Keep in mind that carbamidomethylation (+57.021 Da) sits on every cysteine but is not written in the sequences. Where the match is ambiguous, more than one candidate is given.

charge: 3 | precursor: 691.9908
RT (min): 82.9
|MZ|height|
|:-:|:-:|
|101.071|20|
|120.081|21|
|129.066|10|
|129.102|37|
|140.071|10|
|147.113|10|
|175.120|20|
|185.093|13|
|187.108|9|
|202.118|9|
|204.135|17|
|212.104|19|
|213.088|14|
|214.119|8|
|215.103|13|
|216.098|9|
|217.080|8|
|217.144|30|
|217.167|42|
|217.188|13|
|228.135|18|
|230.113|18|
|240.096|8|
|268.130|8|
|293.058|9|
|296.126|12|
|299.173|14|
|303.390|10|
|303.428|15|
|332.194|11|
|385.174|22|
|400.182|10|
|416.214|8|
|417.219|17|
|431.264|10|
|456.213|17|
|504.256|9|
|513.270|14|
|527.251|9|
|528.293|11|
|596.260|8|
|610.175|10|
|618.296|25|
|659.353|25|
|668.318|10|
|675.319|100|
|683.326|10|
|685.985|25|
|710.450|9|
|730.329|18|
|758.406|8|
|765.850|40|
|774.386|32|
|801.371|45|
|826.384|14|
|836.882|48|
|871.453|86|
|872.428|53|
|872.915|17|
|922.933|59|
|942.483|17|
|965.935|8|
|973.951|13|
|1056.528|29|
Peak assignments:
- 175.120: y1 +R
- 417.219: y5
- 504.256: y6 +S
- 618.296: y8 +GG
- 675.319: y9 +G
- 774.386: y10 +V
- 730.329: y16^2
- 765.850: y17^2 +A
- 801.371: y18^2 +A
- 836.882: y19^2 +A
- 922.933: y21^2 +TA
- 230.113: b2 +QT
- 212.104: b2-18
- 213.088: b2-17
- 385.174: b4-17
- 456.213: b5-17
- 527.251: b6-17
- 101.071: a1
- 202.118: a2
- 685.985: p-18^3
- 129.066: int. GA
- 214.119: int. AAA
- 228.135: int. QV
- 120.081: immonium F
Possible identities: {"QTTAAAAATFSEQVGGGSGGAGR plus a sodium ion in place of a proton (+21.982 Da), site not determined": 0.90}
Source protein: Synapsin-1 (SYN1, P17600)
Residues: 86-108
Species: Homo sapiens
Measured neutral mass: 2072.951 Da

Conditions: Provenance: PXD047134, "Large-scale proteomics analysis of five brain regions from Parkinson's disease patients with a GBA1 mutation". Sample: Homo sapiens. Sample details: material: brain tissue; clinical group: idiopathic Parkinson's disease. enzyme=trypsin. Instrument: Q Exactive HF; fragmentation: HCD.